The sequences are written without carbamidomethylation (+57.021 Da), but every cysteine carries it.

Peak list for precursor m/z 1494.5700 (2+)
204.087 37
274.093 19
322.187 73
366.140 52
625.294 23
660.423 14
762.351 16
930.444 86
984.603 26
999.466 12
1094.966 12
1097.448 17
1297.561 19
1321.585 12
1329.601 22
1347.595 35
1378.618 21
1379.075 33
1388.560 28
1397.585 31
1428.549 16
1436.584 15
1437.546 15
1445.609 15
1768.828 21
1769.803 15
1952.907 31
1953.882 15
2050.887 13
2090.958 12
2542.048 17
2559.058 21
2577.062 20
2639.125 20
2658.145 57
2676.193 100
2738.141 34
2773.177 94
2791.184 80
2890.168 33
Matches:
1) VDS[+79.9663]STNSS[+79.9663]PSPQQSESLS[+79.9663]PAHTSDFR, 0.25
2) VDSS[+79.9663]TNSS[+79.9663]PSPQQSESLS[+79.9663]PAHTSDFR, 0.25
3) VDS[+79.9663]S[+79.9663]TNSSPSPQQSESLS[+79.9663]PAHTSDFR, 0.15
4) VDSS[+79.9663]T[+79.9663]NSSPSPQQSESLS[+79.9663]PAHTSDFR, 0.10
Labelled peaks under the best match: 322.187 -> y2 +FR, 625.294 -> y5 +TSD, 762.351 -> y6 +H, 930.444 -> y8 +PA, 1097.448 -> y9 +S[+79.9663], 1297.561 -> y11 +SL, 2050.887 -> y18, 999.466 -> y9-98, 1768.828 -> y16-98, 1952.907 -> y18-98

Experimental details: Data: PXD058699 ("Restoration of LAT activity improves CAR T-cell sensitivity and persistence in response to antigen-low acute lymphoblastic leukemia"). Organism: Homo sapiens. The protease here was trypsin. Instrument of acquisition: Q Exactive HF-X. Processing: isotope clusters collapsed and converted to charge 1; other peaks left as measured.